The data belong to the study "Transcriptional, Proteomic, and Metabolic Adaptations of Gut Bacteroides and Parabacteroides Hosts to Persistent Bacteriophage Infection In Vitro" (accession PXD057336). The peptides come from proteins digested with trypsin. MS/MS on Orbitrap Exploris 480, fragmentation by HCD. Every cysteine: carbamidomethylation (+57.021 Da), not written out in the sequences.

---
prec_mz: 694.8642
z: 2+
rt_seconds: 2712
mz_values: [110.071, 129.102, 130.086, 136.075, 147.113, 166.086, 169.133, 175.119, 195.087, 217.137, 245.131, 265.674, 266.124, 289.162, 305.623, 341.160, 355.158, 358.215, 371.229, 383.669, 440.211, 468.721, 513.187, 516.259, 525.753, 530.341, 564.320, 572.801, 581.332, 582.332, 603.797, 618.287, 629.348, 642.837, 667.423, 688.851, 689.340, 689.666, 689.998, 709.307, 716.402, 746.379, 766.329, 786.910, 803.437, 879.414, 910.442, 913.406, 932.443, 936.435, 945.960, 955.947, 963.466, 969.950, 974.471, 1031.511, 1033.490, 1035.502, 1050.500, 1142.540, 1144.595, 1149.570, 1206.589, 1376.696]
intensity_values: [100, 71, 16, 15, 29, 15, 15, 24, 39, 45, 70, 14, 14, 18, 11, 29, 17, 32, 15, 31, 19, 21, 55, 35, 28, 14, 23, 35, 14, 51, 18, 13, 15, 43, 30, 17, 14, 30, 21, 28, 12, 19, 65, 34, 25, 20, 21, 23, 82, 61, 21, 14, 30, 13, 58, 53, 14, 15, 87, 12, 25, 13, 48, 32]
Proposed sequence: MLIVGEKEAENR
Match confidence: firm, 99%
Modifications: none
Matched intensity: 24%
From protein: Threonine--tRNA ligase (thrS, A0A6N2RVF7)
Protein positions: 600-611
Observed mass: 1387.714 Da
Cleavage: one end was not made by the enzyme
Residues the ladder does not order: G5-E6, E8-E10
Peaks accounted for: 932.443 -> y8, 245.131 -> b2, 1031.511 -> y9, 217.137 -> a2, 572.801 -> y10++, 516.259 -> y9++, 358.215 -> b3, 1144.595 -> y10, 175.119 -> y1, 746.379 -> y6, 289.162 -> y2, 629.348 -> y11++, 618.287 -> y5